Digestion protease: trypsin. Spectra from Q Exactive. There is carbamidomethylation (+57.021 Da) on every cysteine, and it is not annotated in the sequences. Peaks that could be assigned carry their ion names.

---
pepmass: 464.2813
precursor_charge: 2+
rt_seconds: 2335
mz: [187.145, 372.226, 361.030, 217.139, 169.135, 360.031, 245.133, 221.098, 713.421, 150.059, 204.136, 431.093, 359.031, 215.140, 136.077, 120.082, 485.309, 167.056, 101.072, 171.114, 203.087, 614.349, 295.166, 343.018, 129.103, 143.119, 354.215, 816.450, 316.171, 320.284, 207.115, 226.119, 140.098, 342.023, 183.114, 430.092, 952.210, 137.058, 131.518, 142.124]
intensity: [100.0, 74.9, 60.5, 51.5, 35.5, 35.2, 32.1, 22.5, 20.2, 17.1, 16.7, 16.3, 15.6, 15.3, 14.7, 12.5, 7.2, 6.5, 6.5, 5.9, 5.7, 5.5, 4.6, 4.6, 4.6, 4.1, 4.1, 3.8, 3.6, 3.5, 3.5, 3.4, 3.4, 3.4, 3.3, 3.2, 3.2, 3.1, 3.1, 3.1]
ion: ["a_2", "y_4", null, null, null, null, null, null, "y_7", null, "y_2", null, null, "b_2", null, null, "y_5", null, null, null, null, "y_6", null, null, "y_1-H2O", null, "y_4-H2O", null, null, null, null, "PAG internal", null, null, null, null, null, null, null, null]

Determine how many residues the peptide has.
It has 9 residues.

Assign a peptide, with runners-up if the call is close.
TIVEIPAGK
Probability correct: 99%